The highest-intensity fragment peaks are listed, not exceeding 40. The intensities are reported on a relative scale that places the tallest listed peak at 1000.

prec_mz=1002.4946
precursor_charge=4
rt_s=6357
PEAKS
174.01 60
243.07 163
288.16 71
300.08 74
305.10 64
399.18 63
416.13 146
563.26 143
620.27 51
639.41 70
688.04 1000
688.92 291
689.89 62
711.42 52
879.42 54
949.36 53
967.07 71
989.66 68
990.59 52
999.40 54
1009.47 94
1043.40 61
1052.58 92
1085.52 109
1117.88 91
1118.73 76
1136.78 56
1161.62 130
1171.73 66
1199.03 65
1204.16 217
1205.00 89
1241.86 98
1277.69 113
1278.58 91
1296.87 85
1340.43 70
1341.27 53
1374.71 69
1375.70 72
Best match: (ac)-MNQFGPSALINLSSFSSVKPEPASTPPQGSMANSTTVGK (high, 90%)
Modifications: acetylation on the N-terminus | Chemical formula: C173H276N46O59S2 | Error: +1.0 ppm | Backbone bonds with an ion: 11 of 38 | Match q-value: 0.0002 | Source protein: Transcription initiation factor TFIID subunit 12 (Taf12, Q8VE65) | Residues: 1-39 | Organism: Mus musculus | Precursor neutral mass: 4005.949 Da
Identified fragments: y14²⁺ 688.04, b3 416.13, b4 563.26, y13 1277.69, y11 1052.58, y13 M+1 1278.58, y26²⁺ 1296.87, y14 M+1 1375.70, b2 288.16, y27²⁺ 1340.43, y13²⁺ 639.41, y14 1374.71, b3-NH3 399.18, y21²⁺ 1043.40, b1 174.01, b5 620.27

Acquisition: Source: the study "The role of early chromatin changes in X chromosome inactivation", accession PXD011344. Sample origin: Mus musculus. The digest was prepared with trypsin. Mass spectrometer Orbitrap Fusion, fragmentation HCD. Fragments were measured at unit resolution, so match them within 0.5 m/z.